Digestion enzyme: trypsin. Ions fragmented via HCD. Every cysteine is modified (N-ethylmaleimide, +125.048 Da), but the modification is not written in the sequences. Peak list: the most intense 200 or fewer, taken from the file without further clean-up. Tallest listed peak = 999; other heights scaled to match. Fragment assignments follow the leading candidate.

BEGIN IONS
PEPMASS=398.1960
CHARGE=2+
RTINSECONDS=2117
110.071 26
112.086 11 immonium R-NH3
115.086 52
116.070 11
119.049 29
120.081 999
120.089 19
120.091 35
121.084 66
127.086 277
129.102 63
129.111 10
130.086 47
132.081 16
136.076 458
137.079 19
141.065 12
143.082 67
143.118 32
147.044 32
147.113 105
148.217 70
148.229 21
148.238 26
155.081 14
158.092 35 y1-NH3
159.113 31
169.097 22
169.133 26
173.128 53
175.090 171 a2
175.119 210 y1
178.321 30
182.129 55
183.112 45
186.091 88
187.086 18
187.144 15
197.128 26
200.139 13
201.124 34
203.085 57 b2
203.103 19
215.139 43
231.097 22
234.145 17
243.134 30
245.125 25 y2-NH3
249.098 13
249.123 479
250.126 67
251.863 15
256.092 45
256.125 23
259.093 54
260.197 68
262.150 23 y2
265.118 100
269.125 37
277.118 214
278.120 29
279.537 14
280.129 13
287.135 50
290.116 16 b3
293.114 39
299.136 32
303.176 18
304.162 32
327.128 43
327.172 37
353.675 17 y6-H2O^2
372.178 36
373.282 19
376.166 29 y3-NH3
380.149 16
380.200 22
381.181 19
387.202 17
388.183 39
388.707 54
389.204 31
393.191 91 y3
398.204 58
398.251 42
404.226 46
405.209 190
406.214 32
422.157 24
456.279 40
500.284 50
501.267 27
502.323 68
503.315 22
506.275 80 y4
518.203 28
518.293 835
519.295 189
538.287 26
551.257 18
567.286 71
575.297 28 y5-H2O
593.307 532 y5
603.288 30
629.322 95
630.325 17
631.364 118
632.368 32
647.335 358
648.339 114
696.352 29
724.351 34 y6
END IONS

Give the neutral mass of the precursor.
Result 794.377 Da; calc: (m/z − 1.00728) × 2.

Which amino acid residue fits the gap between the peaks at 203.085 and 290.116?
The observed gap, 87.031, agrees with the residue mass of serine (S), 87.032.

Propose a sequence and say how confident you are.
  AMSLMSR [secure, 99%]

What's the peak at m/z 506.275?
The peak at m/z 506.275 is y4: the last 4 residues (LMSR), charge 1+.